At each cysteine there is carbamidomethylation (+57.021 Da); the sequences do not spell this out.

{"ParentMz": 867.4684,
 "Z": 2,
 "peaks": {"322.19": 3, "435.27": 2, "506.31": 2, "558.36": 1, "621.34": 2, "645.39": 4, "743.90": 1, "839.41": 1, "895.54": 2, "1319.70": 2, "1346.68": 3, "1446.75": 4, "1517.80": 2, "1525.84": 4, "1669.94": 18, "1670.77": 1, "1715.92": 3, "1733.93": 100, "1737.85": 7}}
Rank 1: AHLLADM(ox)AHISGLVAAK (99%)
Theoretical neutral mass: 1732.9294 Da
Precursor mass error: -4.1 ppm
Explained intensity: 77%
Bonds covered: 9 of 16
Protein match: Serine hydroxymethyltransferase, mitochondrial (Shmt2, Q9CZN7)
Location: 246-262
Protein's organism: Mus musculus
Assignments: 322.19 (b3); 435.27 (b4); 506.31 (b5); 558.36 (y6); 621.34 (b6); 645.39 (y7); 839.41 (b8); 895.54 (y9); 1346.68 (b13); 1525.84 (y15); 1733.93 (precursor)

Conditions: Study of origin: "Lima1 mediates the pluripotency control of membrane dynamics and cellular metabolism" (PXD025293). Species of origin: Mus musculus. Experimental condition: treatment: proximity-dependent biotinylation of Lima1 interactors; extract: anti-biotin antibody enrichment of biotinylated peptides. For digestion, trypsin was used. Run on timsTOF Pro. Fragment m/z values are singly charged equivalents where a charge could be assigned, and as recorded otherwise.